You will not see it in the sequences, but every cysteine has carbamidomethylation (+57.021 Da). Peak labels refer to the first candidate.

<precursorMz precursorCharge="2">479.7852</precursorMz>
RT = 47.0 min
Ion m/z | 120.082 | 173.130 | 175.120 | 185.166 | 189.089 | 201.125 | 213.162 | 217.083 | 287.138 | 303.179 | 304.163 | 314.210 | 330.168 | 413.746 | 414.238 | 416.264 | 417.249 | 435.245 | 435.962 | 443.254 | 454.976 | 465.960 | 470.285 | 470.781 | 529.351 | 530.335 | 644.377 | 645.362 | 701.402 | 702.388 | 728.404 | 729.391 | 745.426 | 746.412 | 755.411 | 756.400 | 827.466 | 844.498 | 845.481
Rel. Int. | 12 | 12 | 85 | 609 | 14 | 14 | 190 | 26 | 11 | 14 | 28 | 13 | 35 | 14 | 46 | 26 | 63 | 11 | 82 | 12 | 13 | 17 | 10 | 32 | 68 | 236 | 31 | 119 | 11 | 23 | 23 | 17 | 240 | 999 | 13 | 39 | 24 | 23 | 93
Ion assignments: [(175.120, "y1"), (304.163, "y2"), (417.249, "y3"), (530.335, "y4"), (645.362, "y5"), (746.412, "y6"), (845.481, "y7"), (213.162, "b2"), (314.210, "b3"), (287.138, "y2-NH3"), (728.404, "y6-H2O"), (729.391, "y6-NH3"), (827.466, "y7-H2O"), (414.238, "y7-H2O++"), (185.166, "a2"), (470.781, "p-H2O++"), (173.130, "int(VT-CO)"), (189.089, "int(TD-CO)"), (201.125, "int(VT)"), (217.083, "int(TD)"), (330.168, "int(TDL)"), (443.254, "int(TDLL)")]
Proposed peptides:
#1 LVTDLLQ(deam)R	high
Modifications: deamidation on Q7; Formula: C42H75N11O14; Monoisotopic mass: 957.5495 Da; Error: +6.6 ppm; Bonds covered: 7 of 7; Source protein: Inhibitor of nuclear factor kappa-B kinase-interacting protein (IKBIP, Q70UQ0); Residues: 308-315; Order not fixed by the main ion series: none

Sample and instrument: Species of origin: Homo sapiens. The digest was prepared with trypsin. Peptides were fragmented with HCD.